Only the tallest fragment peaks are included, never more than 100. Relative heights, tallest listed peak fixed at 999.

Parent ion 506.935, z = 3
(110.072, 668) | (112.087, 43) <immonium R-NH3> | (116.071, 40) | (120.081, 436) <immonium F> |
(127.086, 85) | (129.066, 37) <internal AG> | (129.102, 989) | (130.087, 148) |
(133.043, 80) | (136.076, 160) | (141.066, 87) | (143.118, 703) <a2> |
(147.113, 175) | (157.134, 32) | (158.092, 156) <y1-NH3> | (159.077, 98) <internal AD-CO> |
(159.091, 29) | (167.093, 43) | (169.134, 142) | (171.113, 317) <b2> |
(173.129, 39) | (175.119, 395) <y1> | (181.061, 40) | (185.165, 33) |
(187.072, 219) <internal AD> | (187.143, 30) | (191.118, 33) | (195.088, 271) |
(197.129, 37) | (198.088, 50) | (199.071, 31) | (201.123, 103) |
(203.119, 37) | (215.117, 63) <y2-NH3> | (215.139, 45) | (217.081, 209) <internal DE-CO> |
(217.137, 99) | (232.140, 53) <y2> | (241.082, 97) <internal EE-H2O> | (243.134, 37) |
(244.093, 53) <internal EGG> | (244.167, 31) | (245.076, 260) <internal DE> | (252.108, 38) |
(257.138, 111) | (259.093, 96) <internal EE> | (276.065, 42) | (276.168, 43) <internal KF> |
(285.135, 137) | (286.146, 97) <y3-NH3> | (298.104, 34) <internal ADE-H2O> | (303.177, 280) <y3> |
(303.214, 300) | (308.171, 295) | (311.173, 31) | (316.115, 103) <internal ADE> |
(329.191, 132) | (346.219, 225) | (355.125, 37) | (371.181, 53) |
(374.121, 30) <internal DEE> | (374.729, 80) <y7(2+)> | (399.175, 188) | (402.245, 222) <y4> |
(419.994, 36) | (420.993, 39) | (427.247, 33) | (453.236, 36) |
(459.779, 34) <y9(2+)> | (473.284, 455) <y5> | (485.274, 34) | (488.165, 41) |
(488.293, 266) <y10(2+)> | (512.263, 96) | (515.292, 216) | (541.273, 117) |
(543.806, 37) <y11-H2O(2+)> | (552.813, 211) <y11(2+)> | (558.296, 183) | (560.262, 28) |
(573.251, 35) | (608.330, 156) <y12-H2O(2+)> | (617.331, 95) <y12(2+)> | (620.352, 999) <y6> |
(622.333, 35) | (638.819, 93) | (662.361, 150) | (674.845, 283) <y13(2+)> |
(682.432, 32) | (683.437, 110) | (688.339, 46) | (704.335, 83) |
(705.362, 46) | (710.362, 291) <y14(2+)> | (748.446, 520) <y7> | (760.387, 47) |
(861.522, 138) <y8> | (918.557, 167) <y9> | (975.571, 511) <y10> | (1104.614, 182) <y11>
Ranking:
  VADEEGGLKFAVAGR	99%
Modified residues: none; Calculated mass: 1517.7838 Da; Bonds covered: 14 of 14; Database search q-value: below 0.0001; From protein: Saccharopine dehydrogenase NADP binding domain-containing protein (DPMN_088343, A0A9D4KTX7); Protein positions: 28-42; Precursor neutral mass: 1517.783 Da

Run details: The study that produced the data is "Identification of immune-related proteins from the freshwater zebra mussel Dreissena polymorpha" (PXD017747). Sample origin: Dreissena polymorpha. Digestion was done with trypsin. Which instrument? Q Exactive HF.